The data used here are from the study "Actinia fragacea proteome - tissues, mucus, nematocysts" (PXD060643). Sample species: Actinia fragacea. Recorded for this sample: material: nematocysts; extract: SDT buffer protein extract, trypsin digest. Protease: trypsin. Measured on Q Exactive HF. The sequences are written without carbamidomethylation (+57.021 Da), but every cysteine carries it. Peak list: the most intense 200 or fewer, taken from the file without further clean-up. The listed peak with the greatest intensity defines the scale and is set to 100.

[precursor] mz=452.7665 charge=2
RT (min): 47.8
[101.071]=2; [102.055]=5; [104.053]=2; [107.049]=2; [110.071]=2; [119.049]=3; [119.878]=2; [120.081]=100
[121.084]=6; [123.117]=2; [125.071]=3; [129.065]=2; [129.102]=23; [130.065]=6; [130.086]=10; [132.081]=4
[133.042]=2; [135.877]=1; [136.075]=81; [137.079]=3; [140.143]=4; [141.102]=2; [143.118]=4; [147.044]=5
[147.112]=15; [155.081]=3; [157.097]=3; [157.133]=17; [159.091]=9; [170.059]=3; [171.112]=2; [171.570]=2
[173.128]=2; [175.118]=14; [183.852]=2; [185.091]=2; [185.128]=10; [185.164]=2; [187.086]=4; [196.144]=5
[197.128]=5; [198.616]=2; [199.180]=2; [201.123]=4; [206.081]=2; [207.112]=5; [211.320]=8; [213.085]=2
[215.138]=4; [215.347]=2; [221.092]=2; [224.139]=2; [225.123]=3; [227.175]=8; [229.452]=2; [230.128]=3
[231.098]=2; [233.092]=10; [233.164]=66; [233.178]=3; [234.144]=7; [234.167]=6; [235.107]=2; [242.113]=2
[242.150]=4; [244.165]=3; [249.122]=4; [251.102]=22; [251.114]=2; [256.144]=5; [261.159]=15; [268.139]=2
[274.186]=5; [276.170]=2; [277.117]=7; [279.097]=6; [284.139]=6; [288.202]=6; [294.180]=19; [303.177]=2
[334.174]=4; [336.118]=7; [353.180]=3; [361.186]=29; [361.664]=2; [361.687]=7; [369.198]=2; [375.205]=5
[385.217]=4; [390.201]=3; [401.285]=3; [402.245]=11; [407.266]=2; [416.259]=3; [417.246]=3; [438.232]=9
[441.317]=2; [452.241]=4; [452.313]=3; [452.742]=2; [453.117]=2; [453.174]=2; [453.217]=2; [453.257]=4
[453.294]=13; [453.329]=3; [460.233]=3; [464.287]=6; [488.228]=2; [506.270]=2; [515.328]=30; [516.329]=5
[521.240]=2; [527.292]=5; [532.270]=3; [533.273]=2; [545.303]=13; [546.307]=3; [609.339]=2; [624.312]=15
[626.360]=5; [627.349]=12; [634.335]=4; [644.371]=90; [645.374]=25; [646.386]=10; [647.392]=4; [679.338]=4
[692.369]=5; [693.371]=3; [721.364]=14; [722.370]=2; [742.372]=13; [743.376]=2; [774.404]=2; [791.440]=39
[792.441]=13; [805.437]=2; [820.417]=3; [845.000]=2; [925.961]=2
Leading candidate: LFEIQRV
Chance of being right: 95%
Chemical formula: C42H69N11O11
Theoretical neutral mass: 903.5178 Da
Backbone bonds with an ion: 5 of 6
Measured neutral mass: 903.518 Da
Peaks accounted for: {"274.19": "y2+", "402.25": "y3+", "515.33": "y4+", "644.37": "y5+", "791.44": "y6+", "261.16": "b2+", "390.20": "b3+", "385.22": "y3-NH3+", "626.36": "y5-H2O+", "627.35": "y5-NH3+", "233.16": "a2+", "527.29": "int EIQR", "101.07": "Imm-Q", "102.06": "Imm-E", "120.08": "Imm-F", "121.08": "Imm-F iso1", "234.17": "a2+ iso1", "516.33": "y4+ iso1", "645.37": "y5+ iso1", "792.44": "y6+ iso1"}